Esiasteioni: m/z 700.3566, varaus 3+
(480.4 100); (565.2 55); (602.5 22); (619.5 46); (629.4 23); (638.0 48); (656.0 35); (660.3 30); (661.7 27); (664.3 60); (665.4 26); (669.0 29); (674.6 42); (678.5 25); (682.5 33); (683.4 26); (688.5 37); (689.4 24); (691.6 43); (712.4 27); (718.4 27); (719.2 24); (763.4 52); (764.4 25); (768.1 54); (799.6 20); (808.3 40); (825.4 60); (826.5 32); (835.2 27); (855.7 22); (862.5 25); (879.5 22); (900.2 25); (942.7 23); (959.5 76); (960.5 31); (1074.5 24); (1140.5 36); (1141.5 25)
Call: NWAINLIAEDPVVVC[Carbamidomethyl]EEK
Confidence in the match: 0.99
Theoretical neutral mass: 2098.0405 Da
Precursor mass error: +3.6 ppm
Explained intensity: 69%
Backbone bonds with an ion: 11 of 17
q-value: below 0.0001
Protein: NADH dehydrogenase [ubiquinone] iron-sulfur protein 6, mitochondrial (CGI_10019857, K1PZ70)
Organism: Magallana gigas
Precursor neutral mass: 2098.048 Da
Annotated peaks: 480.4 y8^2, 959.5 y8, 664.3 y5, 825.4 b7, 565.2 y4, 768.1 b14^2, 763.4 y6, 638.0 y11^2, 619.5 b11^2, 808.3 y14^2, 1140.5 b10, 826.5 b7 isotope, 960.5 y8 isotope, 669.0 b12^2, 718.4 b13^2, 712.4 b6, 665.4 y5 isotope, 764.4 y6 isotope, 1141.5 b10 isotope, 862.5 y7, 900.2 y16^2, 1074.5 y9, 855.7 y15-18^2, 879.5 b8-17, 602.5 y10^2

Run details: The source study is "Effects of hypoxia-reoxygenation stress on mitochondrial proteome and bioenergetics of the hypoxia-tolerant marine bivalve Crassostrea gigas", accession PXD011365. Organism of origin: Magallana gigas. Sample conditions: material: gill mitochondria; extract: phosphoprotein-enriched mitochondrial proteins. The enzyme used for digestion was trypsin. MS2 resolution: low (0.5 m/z tolerance).